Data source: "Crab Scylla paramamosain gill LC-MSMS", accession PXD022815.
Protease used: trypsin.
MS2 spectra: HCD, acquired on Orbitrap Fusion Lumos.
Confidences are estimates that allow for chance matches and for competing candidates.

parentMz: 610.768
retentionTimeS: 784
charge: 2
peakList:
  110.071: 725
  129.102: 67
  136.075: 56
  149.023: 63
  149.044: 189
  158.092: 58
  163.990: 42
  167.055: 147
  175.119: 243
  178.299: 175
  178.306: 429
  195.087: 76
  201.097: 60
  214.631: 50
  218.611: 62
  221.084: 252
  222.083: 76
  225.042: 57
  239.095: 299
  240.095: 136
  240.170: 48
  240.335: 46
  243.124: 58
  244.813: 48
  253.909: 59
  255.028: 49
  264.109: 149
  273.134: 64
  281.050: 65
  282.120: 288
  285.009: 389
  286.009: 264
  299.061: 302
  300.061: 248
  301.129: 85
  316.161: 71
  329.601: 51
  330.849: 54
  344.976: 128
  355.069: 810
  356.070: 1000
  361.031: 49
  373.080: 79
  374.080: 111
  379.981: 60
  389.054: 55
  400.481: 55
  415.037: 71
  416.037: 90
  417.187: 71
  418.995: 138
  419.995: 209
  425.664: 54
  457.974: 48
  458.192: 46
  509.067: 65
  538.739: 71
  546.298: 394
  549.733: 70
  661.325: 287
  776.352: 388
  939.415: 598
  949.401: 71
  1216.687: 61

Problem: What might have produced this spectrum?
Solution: SGHYDDGGVSAR
ID confidence: 99%

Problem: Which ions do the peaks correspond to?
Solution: y1 (175.119), y6 (546.298), y7 (661.325), y8 (776.352), y9 (939.415), y10^2+ (538.739), b3 (282.120), y1-NH3 (158.092), y3-NH3 (316.161), b3-H2O (264.109), imm H (110.071), imm Y (136.075)